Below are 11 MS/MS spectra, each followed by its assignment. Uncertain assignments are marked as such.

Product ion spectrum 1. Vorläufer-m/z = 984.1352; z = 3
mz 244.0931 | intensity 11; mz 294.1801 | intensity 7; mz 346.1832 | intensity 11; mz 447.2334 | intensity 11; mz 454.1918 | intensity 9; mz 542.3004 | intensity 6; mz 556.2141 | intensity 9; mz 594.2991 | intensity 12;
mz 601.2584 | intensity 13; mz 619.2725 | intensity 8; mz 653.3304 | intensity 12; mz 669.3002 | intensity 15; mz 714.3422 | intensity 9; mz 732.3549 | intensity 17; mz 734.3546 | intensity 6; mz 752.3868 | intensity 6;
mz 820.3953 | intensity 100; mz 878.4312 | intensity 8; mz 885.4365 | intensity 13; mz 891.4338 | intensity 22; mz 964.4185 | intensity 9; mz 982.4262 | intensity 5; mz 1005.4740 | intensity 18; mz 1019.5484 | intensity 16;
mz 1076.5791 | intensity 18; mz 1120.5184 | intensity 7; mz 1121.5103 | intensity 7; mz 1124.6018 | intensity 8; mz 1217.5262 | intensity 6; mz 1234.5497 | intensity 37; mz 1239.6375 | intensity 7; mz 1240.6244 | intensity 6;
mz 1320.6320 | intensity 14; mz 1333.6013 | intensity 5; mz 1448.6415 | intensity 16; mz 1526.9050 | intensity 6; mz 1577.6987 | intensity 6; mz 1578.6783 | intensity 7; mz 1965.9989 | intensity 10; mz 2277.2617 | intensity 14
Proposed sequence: EVDQFLPITVMVEDVNDNAPEFTGNR selected as M+1
Conf.: 0.99
Share of listed intensity explained: 61%
Backbone bonds with an ion: 12 of 25
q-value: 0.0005
Taxon: Danio rerio
Ion assignments: 346.1832 y3+ +GNR, 447.2334 y4+ +T, 594.2991 y5+ +F, 820.3953 y7+ +PE, 891.4338 y8+ +A, 1005.4740 y9+ +N, 1234.5497 y11+ +ND, 1333.6013 y12+ +V, 1448.6415 y13+ +D, 1577.6987 y14+ +E, 619.2725 b5+, 732.3549 b6+ +L, 1217.5262 y11-NH3+, 454.1918 b4-H2O+, 601.2584 b5-H2O+, 714.3422 b6-H2O+, 1124.6018 b10-H2O+, 244.0931 internal DQ, 542.3004 internal PITVM

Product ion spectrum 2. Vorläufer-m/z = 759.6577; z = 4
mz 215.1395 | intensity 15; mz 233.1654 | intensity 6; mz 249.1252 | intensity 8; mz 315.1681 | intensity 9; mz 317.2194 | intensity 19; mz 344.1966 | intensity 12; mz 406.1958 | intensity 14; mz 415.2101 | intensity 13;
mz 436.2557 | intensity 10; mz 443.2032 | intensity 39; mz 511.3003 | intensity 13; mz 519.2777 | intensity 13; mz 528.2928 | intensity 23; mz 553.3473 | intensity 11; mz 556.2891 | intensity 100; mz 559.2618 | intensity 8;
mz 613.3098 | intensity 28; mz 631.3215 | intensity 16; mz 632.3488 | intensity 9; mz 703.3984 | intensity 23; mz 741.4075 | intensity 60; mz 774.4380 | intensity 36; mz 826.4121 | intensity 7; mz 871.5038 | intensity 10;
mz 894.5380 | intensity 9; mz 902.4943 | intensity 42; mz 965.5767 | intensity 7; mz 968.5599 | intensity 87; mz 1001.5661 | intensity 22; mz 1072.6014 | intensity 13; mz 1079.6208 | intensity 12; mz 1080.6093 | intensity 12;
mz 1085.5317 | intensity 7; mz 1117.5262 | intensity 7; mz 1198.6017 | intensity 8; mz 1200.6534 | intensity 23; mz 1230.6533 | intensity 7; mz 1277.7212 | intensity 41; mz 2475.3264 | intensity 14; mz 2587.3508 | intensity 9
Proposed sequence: ITFAQC[+57.0215]GDLIRALGQNPTNAEVLHVLGK
Conf.: 0.90
Share of listed intensity explained: 17%
Backbone bonds with an ion: 8 of 27
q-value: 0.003
Taxon: Danio rerio
Ion assignments: 317.2194 y3+ +LGK, 553.3473 y5+ +HV, 894.5380 y8+ +EVL, 965.5767 y9+ +A, 1079.6208 y10+ +N, 1277.7212 y12+ +PT, 2475.3264 y23+, 215.1395 b2+ +IT, 344.1966 b3-H2O+

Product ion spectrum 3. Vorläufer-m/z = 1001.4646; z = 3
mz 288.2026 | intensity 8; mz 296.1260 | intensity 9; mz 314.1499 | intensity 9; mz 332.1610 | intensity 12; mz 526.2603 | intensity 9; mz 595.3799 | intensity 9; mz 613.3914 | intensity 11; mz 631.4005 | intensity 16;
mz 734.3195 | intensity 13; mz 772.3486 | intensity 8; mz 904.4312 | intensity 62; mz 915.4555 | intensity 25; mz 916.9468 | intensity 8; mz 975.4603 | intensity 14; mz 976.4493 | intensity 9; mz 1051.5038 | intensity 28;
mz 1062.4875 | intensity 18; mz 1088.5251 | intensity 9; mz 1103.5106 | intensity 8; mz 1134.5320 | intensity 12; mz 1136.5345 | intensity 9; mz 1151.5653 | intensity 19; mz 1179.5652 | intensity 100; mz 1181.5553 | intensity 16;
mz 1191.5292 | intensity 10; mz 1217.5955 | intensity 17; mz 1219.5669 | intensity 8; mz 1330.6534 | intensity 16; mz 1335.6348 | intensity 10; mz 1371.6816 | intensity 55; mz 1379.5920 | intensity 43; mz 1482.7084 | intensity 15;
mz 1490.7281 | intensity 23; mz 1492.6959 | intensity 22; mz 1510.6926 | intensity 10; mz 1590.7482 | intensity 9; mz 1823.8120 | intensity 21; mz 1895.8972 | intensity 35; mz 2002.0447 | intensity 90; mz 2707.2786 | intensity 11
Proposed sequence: FRC[+57.0215]PETLFQPSFIGMESAGIHETAYN
Conf.: 0.90
Share of listed intensity explained: 50%
Backbone bonds with an ion: 10 of 25
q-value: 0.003
Cleavage: one end was not made by the enzyme
Ion assignments: 296.1260 y2+ +YN, 734.3195 y6+, 975.4603 y9+ +AGI, 1062.4875 y10+ +S, 1191.5292 y11+ +E, 1379.5920 y13+ +GM, 1492.6959 y14+ +I, 1823.8120 y17+ +PSF, 976.4493 y18++ +Q, 904.4312 b7+, 1051.5038 b8+ +F, 526.2603 b8++, 1179.5652 b9+ +Q, 1510.6926 b12+ +PSF, 2707.2786 b24+, 1151.5653 a9+, 314.1499 internal PSF-H2O, 332.1610 internal PSF

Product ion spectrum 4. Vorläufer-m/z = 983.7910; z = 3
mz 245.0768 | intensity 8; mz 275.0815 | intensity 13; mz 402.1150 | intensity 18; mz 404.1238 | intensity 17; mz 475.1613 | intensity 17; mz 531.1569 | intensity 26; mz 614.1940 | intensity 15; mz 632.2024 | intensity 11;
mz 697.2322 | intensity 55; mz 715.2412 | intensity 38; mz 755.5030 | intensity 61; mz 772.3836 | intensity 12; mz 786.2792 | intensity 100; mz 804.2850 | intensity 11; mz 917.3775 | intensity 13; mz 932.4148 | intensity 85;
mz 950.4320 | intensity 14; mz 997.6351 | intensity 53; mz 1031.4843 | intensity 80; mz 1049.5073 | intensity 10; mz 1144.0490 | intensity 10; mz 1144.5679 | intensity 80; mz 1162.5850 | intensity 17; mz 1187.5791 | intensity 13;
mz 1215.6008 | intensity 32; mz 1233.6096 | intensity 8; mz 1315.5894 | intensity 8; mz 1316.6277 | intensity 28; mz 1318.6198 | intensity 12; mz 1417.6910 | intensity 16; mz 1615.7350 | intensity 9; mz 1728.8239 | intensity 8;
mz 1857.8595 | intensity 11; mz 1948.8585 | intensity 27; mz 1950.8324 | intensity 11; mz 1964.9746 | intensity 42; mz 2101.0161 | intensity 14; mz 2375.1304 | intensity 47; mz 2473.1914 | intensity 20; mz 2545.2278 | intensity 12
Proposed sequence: C[+57.0215]NEAVSWLENNQLADKEEYEHQLK selected as M+2
Conf.: 0.90
Share of listed intensity explained: 11%
Backbone bonds with an ion: 7 of 23
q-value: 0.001
Ion assignments: 1318.6198 y10+, 2101.0161 y17+, 1144.0490 y18++ +W, 1187.5791 y19++ +S, 2473.1914 y20+ +V, 275.0815 b2+ +C[+57.0215]N, 404.1238 b3+ +E, 475.1613 b4+ +A

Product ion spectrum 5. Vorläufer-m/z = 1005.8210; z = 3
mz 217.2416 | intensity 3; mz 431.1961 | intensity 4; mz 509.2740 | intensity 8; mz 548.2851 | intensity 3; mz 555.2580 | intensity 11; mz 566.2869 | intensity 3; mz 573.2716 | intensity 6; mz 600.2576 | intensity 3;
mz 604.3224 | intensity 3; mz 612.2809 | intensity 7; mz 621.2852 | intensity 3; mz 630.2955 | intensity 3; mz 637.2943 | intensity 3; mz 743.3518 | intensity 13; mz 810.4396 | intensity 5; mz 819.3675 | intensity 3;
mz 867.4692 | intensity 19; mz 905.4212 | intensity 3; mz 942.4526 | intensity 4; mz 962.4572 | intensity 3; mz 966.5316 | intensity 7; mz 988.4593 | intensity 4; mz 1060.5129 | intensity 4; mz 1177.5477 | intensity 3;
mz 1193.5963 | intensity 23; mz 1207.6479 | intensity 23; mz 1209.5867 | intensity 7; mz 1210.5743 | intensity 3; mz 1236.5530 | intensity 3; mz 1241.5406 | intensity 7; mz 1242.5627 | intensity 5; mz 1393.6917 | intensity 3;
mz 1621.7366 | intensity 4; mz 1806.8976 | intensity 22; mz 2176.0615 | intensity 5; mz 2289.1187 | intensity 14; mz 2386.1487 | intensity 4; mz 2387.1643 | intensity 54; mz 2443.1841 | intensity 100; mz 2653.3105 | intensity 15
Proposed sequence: GM[+15.9949]TGPIGPP[+15.9949]GPSGAP[+15.9949]GDKGEP[+15.9949]GAVGPP[+15.9949]GLTGPR
Conf.: 0.35
Ion assignments: 810.4396 y8+, 867.4692 y9+ +G, 966.5316 y10+ +V, 1207.6479 y13+ +P[+15.9949]GA, 604.3224 y13++, 1393.6917 y15+ +GE, 1806.8976 y19+, 2176.0615 y24+, 2289.1187 y25+ +P[+15.9949], 2386.1487 y26+ +P, 1193.5963 y26++, 2443.1841 y27+ +G, 2653.3105 y29+ +PI, 573.2716 b6+, 630.2955 b7+ +G, 509.2740 b6-CH4SO+, 555.2580 b6-H2O+, 612.2809 b7-H2O+

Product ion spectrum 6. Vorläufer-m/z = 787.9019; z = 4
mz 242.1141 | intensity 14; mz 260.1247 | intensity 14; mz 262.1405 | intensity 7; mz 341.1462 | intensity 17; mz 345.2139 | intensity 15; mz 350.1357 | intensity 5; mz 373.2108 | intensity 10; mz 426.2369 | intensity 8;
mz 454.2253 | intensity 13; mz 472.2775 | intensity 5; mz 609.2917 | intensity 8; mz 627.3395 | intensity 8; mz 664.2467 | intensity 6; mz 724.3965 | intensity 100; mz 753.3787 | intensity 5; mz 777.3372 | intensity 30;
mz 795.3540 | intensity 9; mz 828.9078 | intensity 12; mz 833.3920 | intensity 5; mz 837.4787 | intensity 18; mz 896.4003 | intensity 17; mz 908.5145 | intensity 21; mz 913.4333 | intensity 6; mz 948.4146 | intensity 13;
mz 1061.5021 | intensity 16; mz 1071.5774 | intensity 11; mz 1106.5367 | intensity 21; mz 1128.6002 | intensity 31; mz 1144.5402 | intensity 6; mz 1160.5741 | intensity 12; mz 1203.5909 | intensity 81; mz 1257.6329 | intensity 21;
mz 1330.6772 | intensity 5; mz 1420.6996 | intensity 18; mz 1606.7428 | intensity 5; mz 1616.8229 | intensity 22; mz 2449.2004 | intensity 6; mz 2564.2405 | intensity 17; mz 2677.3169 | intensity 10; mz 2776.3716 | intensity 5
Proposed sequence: TTGIVLDAGD[-18.0106]GVTHNVPVYEGYALPHAIMR
Conf.: 0.15
Also possible: TTGIVLD[-18.0106]AGDGVTHNVPVYEGYALPHAIMR (0.10); TTGIVLDAGDGVT[-18.0106]HNVPVYEGYALPHAIMR (0.05)
Ion assignments (first sequence): 627.3395 y5+, 724.3965 y6+ +P, 837.4787 y7+ +L, 908.5145 y8+ +A, 1071.5774 y9+ +Y, 1128.6002 y10+ +G, 1257.6329 y11+ +E, 1420.6996 y12+ +Y, 1616.8229 y14+ +PV, 2449.2004 y23+, 2564.2405 y24+ +D, 2677.3169 y25+ +L, 2776.3716 y26+ +V, 260.1247 b3+ +TTG, 373.2108 b4+ +I, 472.2775 b5+ +V, 242.1141 b3-H2O+, 345.2139 a4+, 350.1357 internal YEG

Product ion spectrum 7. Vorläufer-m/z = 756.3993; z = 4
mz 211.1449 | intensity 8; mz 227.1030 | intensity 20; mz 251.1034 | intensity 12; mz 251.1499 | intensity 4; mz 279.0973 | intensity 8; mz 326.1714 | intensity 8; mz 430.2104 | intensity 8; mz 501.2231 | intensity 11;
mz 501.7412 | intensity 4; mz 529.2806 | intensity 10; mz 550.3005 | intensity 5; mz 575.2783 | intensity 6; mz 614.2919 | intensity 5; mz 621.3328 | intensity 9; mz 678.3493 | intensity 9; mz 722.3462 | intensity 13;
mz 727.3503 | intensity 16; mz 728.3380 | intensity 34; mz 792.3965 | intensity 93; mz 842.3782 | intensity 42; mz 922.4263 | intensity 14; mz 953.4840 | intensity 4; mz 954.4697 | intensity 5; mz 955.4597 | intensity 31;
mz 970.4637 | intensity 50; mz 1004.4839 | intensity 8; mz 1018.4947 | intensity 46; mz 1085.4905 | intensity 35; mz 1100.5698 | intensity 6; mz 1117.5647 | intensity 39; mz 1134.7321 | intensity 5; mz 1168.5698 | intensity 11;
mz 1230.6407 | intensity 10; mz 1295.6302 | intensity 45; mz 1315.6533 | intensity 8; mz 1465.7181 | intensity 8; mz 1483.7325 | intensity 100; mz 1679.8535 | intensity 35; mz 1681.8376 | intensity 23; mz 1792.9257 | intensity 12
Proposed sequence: HIADLAGNPEVILPVPAFNVIN[+0.9840]GGSHAGNK
Conf.: 0.60
Also possible: HIADLAGNPEVILPVPAFNVINGGSHAGN[+0.9840]K (0.35)
Ion assignments (first sequence): 727.3503 y8+, 842.3782 y9+ +N[+0.9840], 955.4597 y10+ +I, 1168.5698 y12+ +NV, 1315.6533 y13+ +F, 1483.7325 y15+ +PA, 1679.8535 y17+ +PV, 1792.9257 y18+ +L, 251.1499 b2+ +HI, 550.3005 b5+ +ADL, 621.3328 b6+ +A, 678.3493 b7+ +G, 792.3965 b8+ +N, 1018.4947 b10+ +PE, 1117.5647 b11+ +V, 1230.6407 b12+ +I, 1465.7181 y15-H2O+, 211.1449 internal LP, 227.1030 internal PE, 326.1714 internal PEV, 430.2104 internal PAFN, 529.2806 internal PAFNV

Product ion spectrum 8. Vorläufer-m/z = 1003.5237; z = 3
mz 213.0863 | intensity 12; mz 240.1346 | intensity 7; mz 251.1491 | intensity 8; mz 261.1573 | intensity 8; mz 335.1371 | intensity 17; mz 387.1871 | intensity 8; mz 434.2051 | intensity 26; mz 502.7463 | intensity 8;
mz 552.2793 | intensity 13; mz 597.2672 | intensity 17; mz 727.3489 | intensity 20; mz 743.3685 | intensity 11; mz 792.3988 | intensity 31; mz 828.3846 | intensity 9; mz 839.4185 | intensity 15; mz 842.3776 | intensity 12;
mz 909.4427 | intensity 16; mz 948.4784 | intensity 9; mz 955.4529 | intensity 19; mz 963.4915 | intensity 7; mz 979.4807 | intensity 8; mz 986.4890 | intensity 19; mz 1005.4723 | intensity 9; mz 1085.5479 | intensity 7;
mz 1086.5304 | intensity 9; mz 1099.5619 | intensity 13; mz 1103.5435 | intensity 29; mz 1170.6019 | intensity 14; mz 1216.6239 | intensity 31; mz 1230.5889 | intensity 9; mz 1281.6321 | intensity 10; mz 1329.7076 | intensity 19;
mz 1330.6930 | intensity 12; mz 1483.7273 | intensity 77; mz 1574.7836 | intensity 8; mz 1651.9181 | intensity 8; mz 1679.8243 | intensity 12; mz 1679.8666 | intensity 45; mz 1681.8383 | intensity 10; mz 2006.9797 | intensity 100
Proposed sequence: HIADLAGNPDVILPVPAFNVIN[+0.9840]GGSHAGNK
Conf.: 0.90
Share of listed intensity explained: 48%
Backbone bonds with an ion: 11 of 29
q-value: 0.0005
Taxon: Danio rerio
Ion assignments: 261.1573 y2+ +NK, 727.3489 y8+, 842.3776 y9+ +N[+0.9840], 955.4529 y10+ +I, 1483.7273 y15+, 1679.8666 y17+ +PV, 251.1491 b2+ +HI, 792.3988 b8+, 502.7463 b10++ +PD, 1103.5435 b11+ +V, 552.2793 b11++, 1216.6239 b12+ +I, 1329.7076 b13+ +L, 1085.5479 b11-H2O+, 1086.5304 b11-NH3+, 213.0863 internal PD

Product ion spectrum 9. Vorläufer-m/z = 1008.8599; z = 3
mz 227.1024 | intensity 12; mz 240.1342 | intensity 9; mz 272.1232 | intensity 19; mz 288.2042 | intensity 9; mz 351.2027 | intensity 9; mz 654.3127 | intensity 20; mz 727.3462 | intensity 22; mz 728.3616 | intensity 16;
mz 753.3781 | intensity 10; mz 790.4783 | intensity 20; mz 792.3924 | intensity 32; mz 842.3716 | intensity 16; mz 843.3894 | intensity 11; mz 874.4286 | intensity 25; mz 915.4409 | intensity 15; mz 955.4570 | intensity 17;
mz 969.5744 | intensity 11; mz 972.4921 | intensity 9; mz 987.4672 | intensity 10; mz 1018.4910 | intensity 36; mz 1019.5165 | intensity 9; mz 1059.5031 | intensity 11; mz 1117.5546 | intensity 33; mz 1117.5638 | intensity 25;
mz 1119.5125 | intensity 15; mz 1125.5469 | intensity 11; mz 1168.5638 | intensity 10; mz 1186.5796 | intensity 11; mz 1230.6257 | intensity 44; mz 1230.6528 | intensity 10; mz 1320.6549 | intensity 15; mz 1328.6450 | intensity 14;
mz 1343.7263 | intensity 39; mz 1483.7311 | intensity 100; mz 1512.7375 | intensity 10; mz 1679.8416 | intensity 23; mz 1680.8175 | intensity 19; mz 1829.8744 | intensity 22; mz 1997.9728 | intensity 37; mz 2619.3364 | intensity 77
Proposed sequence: EAGFPPGVVNILPGYGPTAGAAISSHMGIDK selected as M+1
Conf.: 0.55
Ion assignments: 1186.5796 y12+, 728.3616 y15++ +PTA, 1512.7375 y16+ +G, 1829.8744 y19+ +PGY, 915.4409 y19++, 2619.3364 y27+, 1168.5638 y12-H2O+, 1019.5165 y21-H2O++

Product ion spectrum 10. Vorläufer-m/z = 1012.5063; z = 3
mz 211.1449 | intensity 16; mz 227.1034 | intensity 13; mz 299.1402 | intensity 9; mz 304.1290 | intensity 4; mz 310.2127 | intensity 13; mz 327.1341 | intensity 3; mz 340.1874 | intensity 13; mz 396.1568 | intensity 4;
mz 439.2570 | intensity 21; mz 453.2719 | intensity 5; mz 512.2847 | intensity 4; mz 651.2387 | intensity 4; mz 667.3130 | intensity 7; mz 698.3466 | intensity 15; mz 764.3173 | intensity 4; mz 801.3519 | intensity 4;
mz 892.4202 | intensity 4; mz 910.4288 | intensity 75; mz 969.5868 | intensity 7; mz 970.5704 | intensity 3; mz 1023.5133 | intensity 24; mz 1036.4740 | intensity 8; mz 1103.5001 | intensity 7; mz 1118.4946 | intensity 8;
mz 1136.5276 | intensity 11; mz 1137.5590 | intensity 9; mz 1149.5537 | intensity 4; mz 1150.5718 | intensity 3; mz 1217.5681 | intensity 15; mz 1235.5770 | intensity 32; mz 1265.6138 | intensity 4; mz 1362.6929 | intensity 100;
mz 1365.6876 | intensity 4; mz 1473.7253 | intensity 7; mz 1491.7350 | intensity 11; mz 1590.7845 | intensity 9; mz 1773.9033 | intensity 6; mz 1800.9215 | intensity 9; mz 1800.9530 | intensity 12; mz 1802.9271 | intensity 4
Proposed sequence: YASIC[+57.0215]QQN[+0.9840]GIVPIVEPEILPDGEHDLK
Conf.: 0.75
Also possible: YASIC[+57.0215]Q[+0.9840]QNGIVPIVEPEILPDGEHDLK (0.05); YASIC[+57.0215]QQ[+0.9840]NGIVPIVEPEILPDGEHDLK (0.05)
Taxon: Danio rerio
Ion assignments (first sequence): 512.2847 y4+, 698.3466 y6+ +GE, 910.4288 y8+ +PD, 1023.5133 y9+ +L, 1362.6929 y12+ +PEI, 1491.7350 y13+ +E, 1800.9530 y16+ +PIV, 1235.5770 b11+, 892.4202 y8-H2O+, 1473.7253 y13-H2O+, 304.1290 b3-H2O+, 1118.4946 b10-H2O+, 1217.5681 b11-H2O+, 211.1449 internal PI, 227.1034 internal EP, 310.2127 internal IVP, 340.1874 internal PEI, 439.2570 internal PIVE, 453.2719 internal PEIL, 651.2387 internal PDGEHD

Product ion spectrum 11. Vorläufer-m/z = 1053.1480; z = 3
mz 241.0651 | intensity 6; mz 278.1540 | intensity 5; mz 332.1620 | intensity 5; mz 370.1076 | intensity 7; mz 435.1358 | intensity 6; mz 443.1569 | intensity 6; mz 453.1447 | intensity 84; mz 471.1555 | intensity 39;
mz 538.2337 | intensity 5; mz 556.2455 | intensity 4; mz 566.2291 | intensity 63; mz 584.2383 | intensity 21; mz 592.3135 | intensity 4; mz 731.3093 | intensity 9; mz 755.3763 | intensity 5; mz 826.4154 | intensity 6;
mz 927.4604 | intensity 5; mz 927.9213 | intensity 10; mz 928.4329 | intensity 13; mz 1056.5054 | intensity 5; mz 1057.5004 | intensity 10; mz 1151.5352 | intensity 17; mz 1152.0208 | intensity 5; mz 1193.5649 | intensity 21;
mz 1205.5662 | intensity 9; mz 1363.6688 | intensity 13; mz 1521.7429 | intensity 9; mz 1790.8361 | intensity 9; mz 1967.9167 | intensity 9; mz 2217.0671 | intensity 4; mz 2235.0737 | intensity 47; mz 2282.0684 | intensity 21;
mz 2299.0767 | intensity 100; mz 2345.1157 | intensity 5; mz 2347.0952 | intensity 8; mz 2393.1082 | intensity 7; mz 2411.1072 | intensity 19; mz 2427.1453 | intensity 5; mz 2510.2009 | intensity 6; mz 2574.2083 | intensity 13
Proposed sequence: C[+39.9949]PETLFQPSFIGM[+15.9949]ESAGIHETAYNSIMK
Conf.: 0.70
Ion assignments: 278.1540 y2+ +MK, 592.3135 y5+ +NSI, 755.3763 y6+ +Y, 826.4154 y7+ +A, 927.4604 y8+ +T, 1056.5054 y9+ +E, 1193.5649 y10+ +H, 1363.6688 y12+ +GI, 1521.7429 y14+ +SA, 927.9213 y17++ +GM[+15.9949]E, 1967.9167 y18+ +I, 2299.0767 y21+ +PSF, 2427.1453 y22+ +Q, 2574.2083 y23+ +F, 241.0651 b2+ +C[+39.9949]P, 370.1076 b3+ +E, 471.1555 b4+ +T, 584.2383 b5+ +L, 731.3093 b6+ +F, 1790.8361 y17-CH4SO+, 2235.0737 y21-CH4SO+, 2282.0684 y21-NH3+, 1205.5662 y22-NH3++, 2510.2009 y23-CH4SO+, 453.1447 b4-H2O+, 566.2291 b5-H2O+, 443.1569 a4+, 556.2455 a5+, 332.1620 internal PSF

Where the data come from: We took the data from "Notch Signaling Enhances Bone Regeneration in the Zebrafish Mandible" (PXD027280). Source species: Danio rerio. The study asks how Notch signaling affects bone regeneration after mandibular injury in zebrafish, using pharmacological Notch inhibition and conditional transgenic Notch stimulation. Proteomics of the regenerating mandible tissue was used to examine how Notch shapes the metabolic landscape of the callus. Homogenized mandible tissue protein (200 µg) digested by FASP with LysC and trypsin, C18 desalted; nanoUPLC 180 min reversed-phase gradient on Q Exactive HF, positive ESI, Top15 data-dependent HCD. The digest was prepared with trypsin. Instrument | Q Exactive HF. Peaks come from MaxQuant's processed lists, in which most multiply charged fragments are given as 1+.